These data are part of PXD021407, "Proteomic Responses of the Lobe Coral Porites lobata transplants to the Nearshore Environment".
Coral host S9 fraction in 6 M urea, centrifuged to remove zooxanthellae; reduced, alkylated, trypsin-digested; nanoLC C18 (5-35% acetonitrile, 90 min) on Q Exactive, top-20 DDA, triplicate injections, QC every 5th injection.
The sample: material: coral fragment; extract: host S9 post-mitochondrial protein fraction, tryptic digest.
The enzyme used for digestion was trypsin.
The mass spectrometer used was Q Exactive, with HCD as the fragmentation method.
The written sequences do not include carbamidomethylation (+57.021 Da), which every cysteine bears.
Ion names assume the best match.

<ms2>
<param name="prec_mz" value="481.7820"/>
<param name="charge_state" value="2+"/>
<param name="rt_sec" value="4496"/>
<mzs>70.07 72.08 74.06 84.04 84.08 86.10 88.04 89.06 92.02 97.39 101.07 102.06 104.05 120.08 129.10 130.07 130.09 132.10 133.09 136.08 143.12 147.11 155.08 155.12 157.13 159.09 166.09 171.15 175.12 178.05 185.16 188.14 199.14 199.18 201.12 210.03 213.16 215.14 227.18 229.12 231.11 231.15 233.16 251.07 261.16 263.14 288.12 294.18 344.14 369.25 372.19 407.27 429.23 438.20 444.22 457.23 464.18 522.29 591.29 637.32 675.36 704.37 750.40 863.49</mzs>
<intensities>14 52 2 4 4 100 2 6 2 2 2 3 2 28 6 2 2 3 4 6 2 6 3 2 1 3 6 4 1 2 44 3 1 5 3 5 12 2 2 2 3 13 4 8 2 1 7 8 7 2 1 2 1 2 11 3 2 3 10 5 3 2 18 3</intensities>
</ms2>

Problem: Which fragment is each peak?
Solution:
mz,ion
147.11,y1
294.18,y2
407.27,y3
522.29,y4
637.32,y5
750.40,y6
863.49,y7
213.16,b2
129.10,y1-H2O
130.09,y1-NH3
185.16,a2
199.18,int. LL-CO
201.12,int. LD-CO
227.18,int. LL
229.12,int. LD
233.16,int. LF-CO
261.16,int. LF
344.14,int. LDD
457.23,int. LLDD
72.08,imm. V
84.08,imm. K-NH3
86.10,imm. L/I
88.04,imm. D
120.08,imm. F

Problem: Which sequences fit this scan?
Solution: VLLDDLFK (very high, 99%)

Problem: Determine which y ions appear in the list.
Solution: y1, y2, y3, y4, y5, y6 and y7.

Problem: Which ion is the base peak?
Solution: Ion: imm. L/I. m/z: 86.10. Corresponds to the immonium ion of leucine or isoleucine.

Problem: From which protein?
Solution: Proteasome activator subunit 4 (PLOB_00033578, A0ABN8P3V7), residues 946 to 953.